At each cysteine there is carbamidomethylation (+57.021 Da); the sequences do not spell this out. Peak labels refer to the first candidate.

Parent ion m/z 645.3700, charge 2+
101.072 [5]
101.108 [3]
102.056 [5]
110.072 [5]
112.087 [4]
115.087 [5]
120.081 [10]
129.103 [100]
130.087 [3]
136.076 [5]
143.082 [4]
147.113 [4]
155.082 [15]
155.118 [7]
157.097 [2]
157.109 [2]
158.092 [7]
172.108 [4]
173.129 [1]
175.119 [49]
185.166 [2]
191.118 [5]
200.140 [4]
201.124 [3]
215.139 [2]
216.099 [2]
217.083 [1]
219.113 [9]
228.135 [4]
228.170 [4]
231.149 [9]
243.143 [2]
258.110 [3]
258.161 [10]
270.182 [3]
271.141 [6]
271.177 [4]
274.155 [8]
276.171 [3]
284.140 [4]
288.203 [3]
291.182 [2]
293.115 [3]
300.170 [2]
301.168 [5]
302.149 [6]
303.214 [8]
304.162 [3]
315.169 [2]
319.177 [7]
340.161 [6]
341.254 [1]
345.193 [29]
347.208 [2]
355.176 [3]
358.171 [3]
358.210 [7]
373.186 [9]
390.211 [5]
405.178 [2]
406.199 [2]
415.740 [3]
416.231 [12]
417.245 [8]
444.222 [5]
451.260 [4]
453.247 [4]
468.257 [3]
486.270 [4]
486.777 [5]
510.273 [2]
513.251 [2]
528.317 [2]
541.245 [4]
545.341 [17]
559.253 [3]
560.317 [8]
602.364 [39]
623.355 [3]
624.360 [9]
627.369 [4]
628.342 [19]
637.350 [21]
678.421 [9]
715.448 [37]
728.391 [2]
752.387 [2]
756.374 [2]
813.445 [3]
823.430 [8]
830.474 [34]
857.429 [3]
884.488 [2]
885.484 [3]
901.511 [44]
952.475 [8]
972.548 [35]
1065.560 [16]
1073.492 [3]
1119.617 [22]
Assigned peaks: {"175.119": "y1", "304.162": "y2", "417.245": "y3", "545.341": "y4", "715.448": "y6", "830.474": "y7", "415.740": "y7^2", "901.511": "y8", "451.260": "y8^2", "972.548": "y9", "486.777": "y9^2", "1119.617": "y10", "560.317": "y10^2", "157.109": "y1-H2O", "158.092": "y1-NH3", "528.317": "y4-NH3", "813.445": "y7-NH3", "884.488": "y8-NH3", "300.170": "b2-H2O", "258.110": "internal AAD", "341.254": "internal VKL", "405.178": "internal FAAD", "101.108": "K immonium", "102.056": "E immonium", "112.087": "R-NH3 immonium", "120.081": "F immonium", "885.484": "y8-NH3 iso1"}
Plausible peptides:
- [+42.0106]-KFAADAVKLER [0.85]
- something else [0.15]
Modified residues: acetylation on the N-terminus | Formula: C58H96N16O17 | Precursor mass error: +8.9 ppm | Organism: Homo sapiens

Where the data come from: The biological material was derived from Homo sapiens. Recorded for this sample: material: lung tissue; clinical group: adjacent non-tumor lung; method: label-free LC-MS/MS, Q Exactive, basic reversed-phase fractionation; fraction: bRPLC fraction 01. Cleaved with trypsin. Acquired with HCD fragmentation.